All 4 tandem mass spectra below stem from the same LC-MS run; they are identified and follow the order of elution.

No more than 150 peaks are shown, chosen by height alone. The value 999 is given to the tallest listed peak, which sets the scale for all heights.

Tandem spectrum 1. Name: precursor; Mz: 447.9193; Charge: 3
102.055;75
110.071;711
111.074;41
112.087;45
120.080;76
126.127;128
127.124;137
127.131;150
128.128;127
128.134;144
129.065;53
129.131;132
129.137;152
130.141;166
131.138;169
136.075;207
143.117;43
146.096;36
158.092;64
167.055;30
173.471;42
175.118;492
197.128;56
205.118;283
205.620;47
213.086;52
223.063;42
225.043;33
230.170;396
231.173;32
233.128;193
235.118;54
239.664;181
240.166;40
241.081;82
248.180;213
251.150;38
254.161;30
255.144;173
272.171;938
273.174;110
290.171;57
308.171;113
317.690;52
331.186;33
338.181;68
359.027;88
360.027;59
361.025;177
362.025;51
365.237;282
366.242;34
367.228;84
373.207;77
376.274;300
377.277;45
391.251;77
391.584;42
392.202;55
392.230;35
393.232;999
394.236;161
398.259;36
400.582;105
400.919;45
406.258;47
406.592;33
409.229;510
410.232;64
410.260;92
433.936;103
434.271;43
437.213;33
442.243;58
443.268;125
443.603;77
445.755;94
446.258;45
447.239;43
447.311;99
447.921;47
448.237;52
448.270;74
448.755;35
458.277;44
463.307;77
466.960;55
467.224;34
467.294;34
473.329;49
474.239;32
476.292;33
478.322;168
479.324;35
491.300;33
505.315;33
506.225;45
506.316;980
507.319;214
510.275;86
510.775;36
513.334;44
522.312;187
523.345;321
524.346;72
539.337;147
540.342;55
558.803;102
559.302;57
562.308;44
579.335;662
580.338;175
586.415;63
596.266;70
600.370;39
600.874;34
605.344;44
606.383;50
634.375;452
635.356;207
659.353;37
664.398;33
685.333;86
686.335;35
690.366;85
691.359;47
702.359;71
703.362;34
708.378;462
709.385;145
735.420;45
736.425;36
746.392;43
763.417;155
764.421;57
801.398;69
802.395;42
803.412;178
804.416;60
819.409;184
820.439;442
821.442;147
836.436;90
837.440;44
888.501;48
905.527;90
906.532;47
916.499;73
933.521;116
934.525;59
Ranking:
  [TMT6plex]-YIQEGLHPR - confident, 99%
Formula: C58[13C]4H97N16[15N]O16; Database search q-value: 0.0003; Protein: T-complex protein 1 subunit zeta (CTHT_0019120, G0S2Z9); Stretches of unproven order: none
Matched peaks: b1 = 393.232, b2 = 506.316, y2 = 272.171, H immonium = 110.071, y5 = 579.335, y3 = 409.229, y1 = 175.118, y6 = 708.378, b3 = 634.375, b5 = 820.439, cleaved tag = 230.170, y3²⁺ = 205.118, a1 = 365.237, b2 iso1 = 507.319, Y immonium = 136.075, y4 = 522.312, y7-NH3 = 819.409, b5-NH3 = 803.412, y5 iso1 = 580.338, y2-NH3 = 255.144, tag reporter = 131.138, a2 = 478.322, tag reporter = 130.141, b1 iso1 = 394.236, b4 = 763.417, tag reporter = 129.137, tag reporter = 127.131, b5 iso1 = 821.442, y6 iso1 = 709.385, tag reporter = 128.134, tag reporter = 127.124, tag reporter = 129.131, tag reporter = 126.127, tag reporter = 128.128, b6 = 933.521, internal-GLH = 308.171, y2 iso1 = 273.174, a6 = 905.527, y7 = 836.436, y6-H2O = 690.366, E immonium = 102.055, b6-NH3 = 916.499, y1-NH3 = 158.092, y3 iso1 = 410.232, b5-NH3 iso1 = 804.416, b6 iso1 = 934.525, parent-NH3³⁺ = 442.243, y5²⁺ = 290.171, b4 iso1 = 764.421, y3-NH3 = 392.202, internal-HP = 235.118, a3 = 606.383, parent³⁺ = 447.921, a6 iso1 = 906.532, y3²⁺ iso1 = 205.620, R-NH3 immonium = 112.087, a4 = 735.420, y7 iso1 = 837.440, y5-NH3 = 562.308, b4-NH3 = 746.392, H immonium iso1 = 111.074, internal-LH = 251.150, a4 iso1 = 736.425, a2 iso1 = 479.324, a1 iso1 = 366.242, internal-EGLH = 437.213, cleaved tag iso1 = 231.173, y2-H2O = 254.161

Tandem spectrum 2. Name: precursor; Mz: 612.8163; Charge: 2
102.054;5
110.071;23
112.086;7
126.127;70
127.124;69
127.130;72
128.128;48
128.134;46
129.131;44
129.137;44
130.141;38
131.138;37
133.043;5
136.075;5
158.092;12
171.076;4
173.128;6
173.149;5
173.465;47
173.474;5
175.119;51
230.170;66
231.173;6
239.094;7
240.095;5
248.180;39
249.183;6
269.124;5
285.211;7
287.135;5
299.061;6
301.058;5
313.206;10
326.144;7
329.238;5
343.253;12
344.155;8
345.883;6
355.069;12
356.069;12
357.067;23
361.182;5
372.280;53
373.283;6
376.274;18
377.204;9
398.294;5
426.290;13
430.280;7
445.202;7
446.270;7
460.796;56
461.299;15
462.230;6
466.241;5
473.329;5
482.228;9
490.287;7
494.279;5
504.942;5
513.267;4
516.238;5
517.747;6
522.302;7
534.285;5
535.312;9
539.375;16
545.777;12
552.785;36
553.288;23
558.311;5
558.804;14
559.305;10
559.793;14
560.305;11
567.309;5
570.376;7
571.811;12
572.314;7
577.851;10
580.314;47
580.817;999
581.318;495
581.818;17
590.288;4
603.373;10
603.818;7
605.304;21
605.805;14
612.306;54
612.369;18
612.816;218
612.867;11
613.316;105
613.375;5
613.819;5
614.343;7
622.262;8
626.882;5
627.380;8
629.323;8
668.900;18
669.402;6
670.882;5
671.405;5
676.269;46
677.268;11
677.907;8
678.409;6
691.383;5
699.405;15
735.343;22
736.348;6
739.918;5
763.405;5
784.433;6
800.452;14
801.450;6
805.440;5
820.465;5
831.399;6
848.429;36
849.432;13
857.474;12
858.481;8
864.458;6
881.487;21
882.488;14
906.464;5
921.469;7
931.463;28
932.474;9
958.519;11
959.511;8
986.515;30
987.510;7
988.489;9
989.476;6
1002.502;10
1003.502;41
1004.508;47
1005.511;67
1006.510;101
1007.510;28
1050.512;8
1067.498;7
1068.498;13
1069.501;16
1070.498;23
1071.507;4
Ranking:
  [TMT6plex]-M[Oxidation]ILC[Carbamidomethyl]TGER - probable, 90%
Formula: C47[13C]4H90N13[15N]O16S2; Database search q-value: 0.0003; Protein: Protein-lysine N-methyltransferase EFM5 (EFM5, G0SB36); Stretches of unproven order: none
Matched peaks: parent-CH4SO²⁺ = 580.817, parent-CH4SO²⁺ iso1 = 581.318, parent²⁺ = 612.816, parent²⁺ iso1 = 613.316, tag reporter = 127.130, tag reporter = 126.127, tag reporter = 127.124, cleaved tag = 230.170, y1 = 175.119, tag reporter = 128.128, tag reporter = 128.134, tag reporter = 129.131, tag reporter = 129.137, tag reporter = 130.141, tag reporter = 131.138, y7 = 848.429, b7-CH4SO = 986.515, y6 = 735.343, parent-CH4SO²⁺ iso2 = 581.818, b3-CH4SO = 539.375, b4-CH4SO = 699.405, b5-CH4SO = 800.452, y7 iso1 = 849.432, b2-CH4SO = 426.290, y1-NH3 = 158.092, b6-CH4SO = 857.474, b3 = 603.373, b1 = 377.204, y3-NH3 = 344.155, y5 = 622.262, b6-CH4SO iso1 = 858.481, b7 = 1050.512, b7-CH4SO iso1 = 987.510, y4-NH3 = 445.202, parent-H2O²⁺ = 603.818, R-NH3 immonium = 112.086, b2 = 490.287, b6 = 921.469, b5-CH4SO iso1 = 801.450, y7-NH3 = 831.399, y6 iso1 = 736.348, b5 = 864.458, cleaved tag iso1 = 231.173, y4 = 462.230, parent²⁺ iso2 = 613.819, b4 = 763.405, E immonium = 102.054, C(cam) immonium = 133.043, y3 = 361.182, y2-NH3 = 287.135

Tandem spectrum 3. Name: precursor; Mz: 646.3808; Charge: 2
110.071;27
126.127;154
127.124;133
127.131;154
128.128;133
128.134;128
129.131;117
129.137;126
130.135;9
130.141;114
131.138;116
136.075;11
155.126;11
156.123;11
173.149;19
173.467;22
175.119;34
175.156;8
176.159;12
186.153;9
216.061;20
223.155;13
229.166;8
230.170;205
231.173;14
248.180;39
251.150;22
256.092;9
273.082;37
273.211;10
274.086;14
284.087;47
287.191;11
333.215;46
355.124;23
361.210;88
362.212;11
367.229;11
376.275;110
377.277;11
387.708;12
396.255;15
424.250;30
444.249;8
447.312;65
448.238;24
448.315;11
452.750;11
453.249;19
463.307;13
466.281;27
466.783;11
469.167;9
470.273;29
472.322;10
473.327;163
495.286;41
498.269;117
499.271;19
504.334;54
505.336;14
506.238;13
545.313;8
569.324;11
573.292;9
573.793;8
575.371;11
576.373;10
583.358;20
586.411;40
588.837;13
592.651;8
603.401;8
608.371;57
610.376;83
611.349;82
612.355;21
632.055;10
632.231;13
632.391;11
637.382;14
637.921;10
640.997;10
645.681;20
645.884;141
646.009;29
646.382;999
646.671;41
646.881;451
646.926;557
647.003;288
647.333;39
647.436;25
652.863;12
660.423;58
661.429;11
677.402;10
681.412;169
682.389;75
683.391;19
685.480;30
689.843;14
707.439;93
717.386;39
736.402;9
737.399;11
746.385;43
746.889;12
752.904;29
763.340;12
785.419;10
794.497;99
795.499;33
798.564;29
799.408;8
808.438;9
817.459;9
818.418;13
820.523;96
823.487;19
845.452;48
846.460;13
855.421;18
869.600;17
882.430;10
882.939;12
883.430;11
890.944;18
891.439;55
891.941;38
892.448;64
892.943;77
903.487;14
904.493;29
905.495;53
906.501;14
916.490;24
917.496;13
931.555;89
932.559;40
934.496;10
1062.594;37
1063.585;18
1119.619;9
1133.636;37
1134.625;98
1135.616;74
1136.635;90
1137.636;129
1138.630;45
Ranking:
  [TMT6plex]-MHLAYAK[TMT6plex] - confident, 99%
Formula: C54[13C]8H100N12[15N]2O13S; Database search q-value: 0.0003; Protein: Dipeptidyl peptidase 3 (CTHT_0009590, G0S0D1); Stretches of unproven order: none
Matched peaks: parent²⁺ = 646.382, parent²⁺ iso1 = 646.881, cleaved tag = 230.170, y4 = 681.412, tag reporter = 126.127, tag reporter = 127.131, tag reporter = 127.124, tag reporter = 128.128, tag reporter = 128.134, tag reporter = 129.137, tag reporter = 129.131, b2 = 498.269, tag reporter = 131.138, tag reporter = 130.141, y1 = 376.275, y5 = 794.497, y6 = 931.555, b1 = 361.210, y3 = 610.376, b3 = 611.349, b4 = 682.389, y2 = 447.312, b5 = 845.452, a1 = 333.215, y6 iso1 = 932.559, y5 iso1 = 795.499, a2 = 470.273, H immonium = 110.071, y6²⁺ = 466.281, b6 = 916.490, b3 iso1 = 612.355, a3 = 583.358, b4 iso1 = 683.391, b2 iso1 = 499.271, parent-H2O²⁺ = 637.382, cleaved tag iso1 = 231.173, b6 iso1 = 917.496, b5 iso1 = 846.460, y2 iso1 = 448.315, Y immonium = 136.075, b1 iso1 = 362.212, y6²⁺ iso1 = 466.783, y1 iso1 = 377.277, tag reporter = 130.135, a5 = 817.459
Likely also present: [TMT6plex]-GHALVIPK[TMT6plex] (2+), giving b2 = 424.250, y2 = 473.327, b3 = 495.286, y3 = 586.411, b4 = 608.371, y4 = 685.480, b5 = 707.439, y5 = 798.564, b6 = 820.523, y6 = 869.600

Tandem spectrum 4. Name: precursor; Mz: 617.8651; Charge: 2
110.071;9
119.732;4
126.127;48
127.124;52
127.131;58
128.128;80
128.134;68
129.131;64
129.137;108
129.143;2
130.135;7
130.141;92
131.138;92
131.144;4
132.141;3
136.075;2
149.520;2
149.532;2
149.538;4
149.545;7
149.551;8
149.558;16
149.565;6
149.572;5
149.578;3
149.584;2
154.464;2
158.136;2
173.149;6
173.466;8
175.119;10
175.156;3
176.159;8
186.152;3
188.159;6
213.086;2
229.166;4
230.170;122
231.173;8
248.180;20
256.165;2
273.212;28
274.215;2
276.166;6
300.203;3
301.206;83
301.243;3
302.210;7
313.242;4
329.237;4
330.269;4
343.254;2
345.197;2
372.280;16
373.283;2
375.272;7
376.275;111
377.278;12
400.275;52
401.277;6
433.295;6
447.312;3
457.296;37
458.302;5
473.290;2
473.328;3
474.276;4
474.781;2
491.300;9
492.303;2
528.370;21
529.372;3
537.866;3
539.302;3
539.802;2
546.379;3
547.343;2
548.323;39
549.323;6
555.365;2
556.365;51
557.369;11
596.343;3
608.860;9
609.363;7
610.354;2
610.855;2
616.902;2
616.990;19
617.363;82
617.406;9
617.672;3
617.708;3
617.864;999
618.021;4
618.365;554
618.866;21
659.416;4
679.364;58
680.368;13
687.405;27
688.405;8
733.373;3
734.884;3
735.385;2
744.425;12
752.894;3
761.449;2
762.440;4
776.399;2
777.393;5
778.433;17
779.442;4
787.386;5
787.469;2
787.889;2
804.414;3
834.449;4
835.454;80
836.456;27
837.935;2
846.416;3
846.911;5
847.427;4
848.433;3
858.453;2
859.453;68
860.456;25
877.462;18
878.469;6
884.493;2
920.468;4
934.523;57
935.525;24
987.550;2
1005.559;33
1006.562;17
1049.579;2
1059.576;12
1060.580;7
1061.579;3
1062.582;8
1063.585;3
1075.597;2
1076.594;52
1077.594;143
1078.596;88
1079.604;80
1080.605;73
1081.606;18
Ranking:
  [TMT6plex]-AVGVMGDK[TMT6plex] - confident, 99%
Formula: C48[13C]8H97N11[15N]2O15S; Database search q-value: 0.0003; Protein: GMP synthase [glutamine-hydrolyzing] (CTHT_0036600, G0S7K1); Stretches of unproven order: none
Matched peaks: parent²⁺ = 617.864, parent²⁺ iso1 = 618.365, cleaved tag = 230.170, y1 = 376.275, tag reporter = 129.137, tag reporter = 130.141, tag reporter = 131.138, b1 = 301.206, tag reporter = 128.128, y6 = 835.454, b7 = 859.453, tag reporter = 128.134, tag reporter = 129.131, y4 = 679.364, tag reporter = 127.131, y7 = 934.523, tag reporter = 127.124, b2 = 400.275, b4 = 556.365, tag reporter = 126.127, y3 = 548.323, b3 = 457.296, a1 = 273.212, y6 iso1 = 836.456, b5 = 687.405, b7 iso1 = 860.456, y7 iso1 = 935.525, a4 = 528.370, parent²⁺ iso2 = 618.866, y5 = 778.433, a2 = 372.280, y4 iso1 = 680.368, b6 = 744.425, y1 iso1 = 377.278, b4 iso1 = 557.369, y2 = 491.300, parent-H2O²⁺ = 608.860, cleaved tag iso1 = 231.173, b5 iso1 = 688.405, tag reporter = 130.135, parent-H2O²⁺ iso1 = 609.363, b1 iso1 = 302.210, b2 iso1 = 401.277, y3 iso1 = 549.323, b3 iso1 = 458.302, y5 iso1 = 779.442, tag reporter = 131.144, y2-NH3 = 474.276, a4 iso1 = 529.372, tag reporter iso1 = 132.141, internal-VGV = 256.165, a1 iso1 = 274.215, tag reporter = 129.143, y2 iso1 = 492.303, y2-H2O = 473.290, a2 iso1 = 373.283

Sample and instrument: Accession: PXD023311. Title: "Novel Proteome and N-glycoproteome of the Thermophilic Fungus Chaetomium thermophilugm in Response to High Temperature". The material is from Thermochaetoides thermophila. Sample details: strain: CGMCC 3.17990; material: mycelium; medium: CCM medium; time: 3 days growth; temperature: 30, 50 and 55 °C mixed in one TMT set; fraction: 6. Digestion enzyme: trypsin. The measurements used Q Exactive Plus as the mass spectrometer and HCD for fragmentation.